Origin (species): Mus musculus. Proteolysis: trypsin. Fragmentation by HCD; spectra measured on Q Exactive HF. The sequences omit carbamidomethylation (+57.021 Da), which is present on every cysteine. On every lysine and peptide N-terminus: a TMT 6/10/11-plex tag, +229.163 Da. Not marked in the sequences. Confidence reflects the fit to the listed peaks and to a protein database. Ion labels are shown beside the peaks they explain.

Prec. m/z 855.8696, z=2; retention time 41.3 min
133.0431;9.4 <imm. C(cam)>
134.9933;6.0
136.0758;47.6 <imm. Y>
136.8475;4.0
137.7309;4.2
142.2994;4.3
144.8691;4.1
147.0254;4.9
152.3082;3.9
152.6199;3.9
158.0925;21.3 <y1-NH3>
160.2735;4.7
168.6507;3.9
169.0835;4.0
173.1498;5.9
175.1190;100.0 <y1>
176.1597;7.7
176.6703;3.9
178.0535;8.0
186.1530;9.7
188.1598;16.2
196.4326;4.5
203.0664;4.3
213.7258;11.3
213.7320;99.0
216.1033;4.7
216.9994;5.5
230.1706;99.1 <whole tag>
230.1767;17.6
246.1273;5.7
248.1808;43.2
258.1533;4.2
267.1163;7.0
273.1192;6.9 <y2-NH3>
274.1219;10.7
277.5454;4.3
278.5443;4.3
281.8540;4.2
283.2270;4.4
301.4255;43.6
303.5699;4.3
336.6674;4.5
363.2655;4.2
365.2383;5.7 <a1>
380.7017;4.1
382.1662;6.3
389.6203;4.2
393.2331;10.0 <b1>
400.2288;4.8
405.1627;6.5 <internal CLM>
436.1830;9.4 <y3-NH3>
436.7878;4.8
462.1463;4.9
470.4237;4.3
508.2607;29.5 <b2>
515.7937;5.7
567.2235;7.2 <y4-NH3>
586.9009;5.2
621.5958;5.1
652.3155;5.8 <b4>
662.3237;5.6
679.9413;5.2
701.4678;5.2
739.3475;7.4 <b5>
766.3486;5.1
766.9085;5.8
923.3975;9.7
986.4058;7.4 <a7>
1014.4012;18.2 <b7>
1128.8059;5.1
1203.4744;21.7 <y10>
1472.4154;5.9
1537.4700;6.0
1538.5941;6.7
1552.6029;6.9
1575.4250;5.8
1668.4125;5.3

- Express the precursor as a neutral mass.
  It is 1709.725 Da, since (m/z − 1.00728) × 2 gives that value.

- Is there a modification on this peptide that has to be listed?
  Modifications to report: none.

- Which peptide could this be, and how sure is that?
  YDGSSDCLMYDR
Posterior probability: 99%